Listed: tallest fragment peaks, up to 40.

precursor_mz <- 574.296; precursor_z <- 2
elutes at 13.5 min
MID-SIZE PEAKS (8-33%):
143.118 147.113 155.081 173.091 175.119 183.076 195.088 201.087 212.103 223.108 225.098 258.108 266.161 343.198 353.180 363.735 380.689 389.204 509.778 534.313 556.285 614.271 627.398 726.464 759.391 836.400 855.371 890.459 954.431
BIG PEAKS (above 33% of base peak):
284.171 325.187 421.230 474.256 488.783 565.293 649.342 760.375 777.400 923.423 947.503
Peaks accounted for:
mz,ion
147.11,y1 +K
284.17,y2 +H
421.23,y3 +H
534.31,y4 +I
649.34,y5 +D
777.40,y6 +Q
389.20,y6^2+
947.50,y8 +GI
474.26,y8^2+
509.78,y9^2+ +A
201.09,b2 +EA
258.11,b3 +G
614.27,b6 +IQD
266.16,y2-18
759.39,y6-18
760.38,y6-17
380.69,y6-17^2+
183.08,b2-18
353.18,b4-18
173.09,a2
565.29,prec-18^2+
Peptide call: EAGIQDIHHK
Confidence: 0.99
Monoisotopic mass: 1146.5782 Da
Share of listed intensity explained: 60%
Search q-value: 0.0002
Order not fixed by the main ion series: none

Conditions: The biological material was derived from Arabidopsis thaliana. Recorded for this sample: material: cell suspension culture; extract: GSrhino affinity purification, on-bead digest. Peptides were generated by digestion with trypsin. Instrument: Q Exactive.